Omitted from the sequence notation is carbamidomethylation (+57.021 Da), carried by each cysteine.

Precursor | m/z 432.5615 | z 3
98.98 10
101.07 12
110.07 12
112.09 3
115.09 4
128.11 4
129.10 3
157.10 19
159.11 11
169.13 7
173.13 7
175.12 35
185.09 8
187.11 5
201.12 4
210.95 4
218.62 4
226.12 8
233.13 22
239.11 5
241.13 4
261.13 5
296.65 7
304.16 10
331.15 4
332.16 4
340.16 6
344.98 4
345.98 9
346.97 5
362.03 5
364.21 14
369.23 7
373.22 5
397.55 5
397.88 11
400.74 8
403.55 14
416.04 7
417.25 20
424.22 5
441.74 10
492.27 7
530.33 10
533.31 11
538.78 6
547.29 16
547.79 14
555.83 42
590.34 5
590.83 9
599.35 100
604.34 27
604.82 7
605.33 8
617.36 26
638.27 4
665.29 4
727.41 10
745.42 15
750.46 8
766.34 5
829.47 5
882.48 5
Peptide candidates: {"SPQTHQSLIER": "99%"}
Modifications: none | Calculated mass: 1294.6630 Da | Mass error: -0.2 ppm | Explained intensity: 58% | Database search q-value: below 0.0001 | Protein's organism: Frankia alni | Measured neutral mass: 1294.663 Da | Residues the ladder does not order: none
Interpreted peaks: 599.35 y5-H2O+, 175.12 y1+, 617.36 y5+, 417.25 y3+, 157.10 a2+, 547.29 y9-H2O++, 745.42 y6+, 547.79 y9-NH3++, 403.55 y10+++, 364.21 y6-H2O++, 101.07 imm Q, 110.07 imm H, 530.33 y4+, 304.16 y2+, 727.41 y6-H2O+, 441.74 y7++, 226.12 int. PQ, 185.09 b2+, 604.82 y10++, 173.13 int. SL-CO, 492.27 y8++, 340.16 b6++, 882.48 y7+, 373.22 y6++, 239.11 int. TH, 201.12 int. SL, 331.15 b6-H2O++, 112.09 imm R-NH3

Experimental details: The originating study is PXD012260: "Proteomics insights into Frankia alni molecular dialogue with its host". Organism(s): Frankia alni ACN14a. Sample conditions: strain: ACN14a. Digest: trypsin. For these measurements the instrument was Q Exactive.